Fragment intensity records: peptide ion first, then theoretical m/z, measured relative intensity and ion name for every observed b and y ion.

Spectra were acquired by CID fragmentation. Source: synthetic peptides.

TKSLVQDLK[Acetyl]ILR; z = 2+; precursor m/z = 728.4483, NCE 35
230.150   0.11 b2
288.203   0.17 y2
317.182   0.05 b3
329.200   0.02 b6(2+)
400.255   0.01 y6(2+)
401.287   0.10 y3
430.266   0.08 b4
529.334   0.15 b5
571.393   0.19 y4
657.393   0.11 b6
677.924   0.08 y11(2+)
684.477   0.33 y5
772.420   0.17 b7
799.504   0.43 y6
885.504   0.07 b8
927.562   0.98 y7
1026.631   0.49 y8
1055.609   0.09 b9
1139.715   0.27 y9
1168.694   0.14 b10
1226.747   1.00 y10
1281.778   0.16 b11

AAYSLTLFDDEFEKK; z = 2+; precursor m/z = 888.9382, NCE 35
275.208   0.03 y2
393.177   0.03 b4
404.250   0.02 y3
506.261   0.02 b5
551.319   0.08 y4
607.309   0.05 b6
636.311   0.07 y10(2+)
680.361   0.24 y5
692.853   0.06 y11(2+)
720.393   0.04 b7
736.369   0.22 y12(2+)
795.388   0.39 y6
817.901   0.35 y13(2+)
853.420   0.03 y14(2+)
867.461   0.05 b8
910.415   0.31 y7
982.488   0.05 b9
1057.484   1.00 y8
1097.515   0.05 b10
1170.568   0.54 y9
1226.558   0.02 b11
1271.615   0.72 y10
1373.626   0.01 b12
1384.699   0.12 y11
1471.731   0.10 y12
1502.669   0.04 b13
1630.764   0.02 b14
1634.795   0.01 y13

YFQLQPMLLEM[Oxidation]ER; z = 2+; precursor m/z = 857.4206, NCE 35
311.139   0.02 b2
439.198   0.13 b3
451.197   0.01 y3
517.754   0.02 y8(2+)
552.282   0.14 b4
580.240   0.04 y4
581.783   0.01 y9(2+)
680.340   0.37 b5
693.324   0.09 y5
702.355   0.07 y11(2+)
775.889   0.02 y12(2+)
806.408   0.03 y6
908.433   0.01 b7
1021.518   0.03 b8
1034.501   1.00 y8
1134.602   0.03 b9
1162.559   0.16 y9
1263.644   0.01 b10
1275.644   0.08 y10

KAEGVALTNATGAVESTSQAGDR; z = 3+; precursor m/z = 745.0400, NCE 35
290.146   0.16 y2
329.182   0.05 b3
347.167   0.27 y3
418.204   0.66 y4
442.745   0.03 b9(2+)
475.712   0.05 y9(2+)
478.264   0.03 b10(2+)
485.272   0.18 b5
525.247   0.10 y10(2+)
528.788   0.13 b11(2+)
546.263   0.32 y5
556.309   0.08 b6
557.299   0.05 b12(2+)
560.765   0.02 y11(2+)
589.276   0.05 y12(2+)
592.817   0.26 b13(2+)
633.295   0.71 y6
639.800   0.11 y13(2+)
642.351   0.55 b14(2+)
669.393   0.15 b7
675.318   0.06 y14(2+)
706.873   0.92 b15(2+)
732.340   0.02 y15(2+)
734.343   0.29 y7
750.389   0.02 b16(2+)
770.441   0.06 b8
782.864   0.16 y16(2+)
800.912   0.31 b17(2+)
821.375   0.52 y8
839.406   0.10 y17(2+)
844.429   0.35 b18(2+)
874.924   0.02 y18(2+)
884.484   0.06 b9
908.458   1.00 b19(2+)
924.458   0.05 y19(2+)
943.976   0.77 b20(2+)
950.417   0.50 y9
952.969   0.21 y20(2+)
955.521   0.08 b10
972.487   0.31 b21(2+)
1017.490   0.05 y21(2+)
1030.000   0.24 b22(2+)
1049.486   0.13 y10
1053.009   0.03 y22(2+)
1056.568   0.06 b11
1113.590   0.03 b12
1120.523   0.02 y11
1177.544   0.05 y12
1184.627   0.08 b13
1278.592   0.05 y13
1283.695   0.05 b14
1349.629   0.02 y14

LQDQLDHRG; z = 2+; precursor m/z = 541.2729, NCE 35
232.140   0.06 y2
242.150   0.26 b2
357.177   0.23 b3
363.188   0.06 y6(2+)
369.199   0.68 y3
420.702   0.31 y7(2+)
425.706   0.03 b7(2+)
484.226   0.43 y4
485.235   0.20 b4
503.757   0.46 b8(2+)
597.310   0.22 y5
598.320   0.11 b5
713.346   0.20 b6
725.369   0.40 y6
840.396   1.00 y7
850.405   0.09 b7

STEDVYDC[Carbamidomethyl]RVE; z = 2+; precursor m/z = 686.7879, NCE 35
247.129   0.03 y2
318.130   0.02 b3
403.230   0.09 y3
433.157   0.09 b4
470.713   0.01 y7(2+)
528.227   0.02 y8(2+)
532.225   0.33 b5
563.261   0.39 y4
592.748   0.14 y9(2+)
613.261   0.51 b10(2+)
643.272   0.07 y10(2+)
678.288   0.40 y5
695.288   0.04 b6
810.315   0.11 b7
841.351   1.00 y6
940.419   0.13 y7
970.346   0.04 b8
1055.446   0.18 y8
1126.447   0.11 b9
1184.489   0.07 y9
1225.515   0.07 b10